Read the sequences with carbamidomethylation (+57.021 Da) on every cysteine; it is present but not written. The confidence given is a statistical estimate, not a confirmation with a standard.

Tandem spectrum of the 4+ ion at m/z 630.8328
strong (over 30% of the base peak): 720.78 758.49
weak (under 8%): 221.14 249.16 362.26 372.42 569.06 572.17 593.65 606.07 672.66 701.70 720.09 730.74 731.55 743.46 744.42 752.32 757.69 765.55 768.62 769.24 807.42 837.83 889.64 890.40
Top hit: TFLGSVSDYILHHAHVPVLVCR
ID confidence: 90%
Lower-ranked matches: none found
PTMs: only the fixed ones
Explained intensity: 81%
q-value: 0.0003
Fragment annotation: 758.49 [y20+++] | 720.78 [y19+++] | 701.70 [y18+++] | 221.14 [a2+] | 889.64 [b16++] | 249.16 [b2+] | 743.46 [y6+] | 372.42 [y6++] | 672.66 [y17+++] | 744.42 [y6+ isotope]

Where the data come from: Sample: Magallana gigas. The sample: material: gill mitochondria; extract: phosphoprotein-enriched mitochondrial proteins. The digestion used trypsin. Fragments were measured at unit resolution, so match them within 0.5 m/z.